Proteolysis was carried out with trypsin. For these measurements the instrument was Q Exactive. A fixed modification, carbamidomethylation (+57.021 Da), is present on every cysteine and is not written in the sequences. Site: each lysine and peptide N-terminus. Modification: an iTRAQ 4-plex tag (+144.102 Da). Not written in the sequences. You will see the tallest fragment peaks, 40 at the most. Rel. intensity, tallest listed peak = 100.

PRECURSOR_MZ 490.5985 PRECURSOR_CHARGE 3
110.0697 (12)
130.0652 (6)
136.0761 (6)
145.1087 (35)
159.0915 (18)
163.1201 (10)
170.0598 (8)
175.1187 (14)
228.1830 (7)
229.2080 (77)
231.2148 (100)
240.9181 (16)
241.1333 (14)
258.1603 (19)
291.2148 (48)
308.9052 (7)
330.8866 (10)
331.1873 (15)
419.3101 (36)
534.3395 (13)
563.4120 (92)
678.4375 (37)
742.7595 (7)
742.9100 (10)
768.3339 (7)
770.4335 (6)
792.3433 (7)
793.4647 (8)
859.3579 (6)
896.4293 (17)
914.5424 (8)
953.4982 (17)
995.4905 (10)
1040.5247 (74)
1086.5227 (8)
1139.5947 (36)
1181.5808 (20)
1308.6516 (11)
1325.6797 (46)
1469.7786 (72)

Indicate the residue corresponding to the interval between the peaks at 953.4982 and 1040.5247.
Spacing 87.0265 -> serine (S), residue mass 87.0320.

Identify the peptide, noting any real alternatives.
WVSCDDKK [confident, 99%]

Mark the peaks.
145.1087 -> tag ion, 159.0915 -> immonium W, 291.2148 -> y1, 331.1873 -> b1, 563.4120 -> y2, 678.4375 -> y3, 792.3433 -> b5, 793.4647 -> y4, 953.4982 -> y5, 1040.5247 -> y6, 1139.5947 -> y7, 1469.7786 -> parent

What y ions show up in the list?
y1, y2, y3, y4, y5, y6 and y7.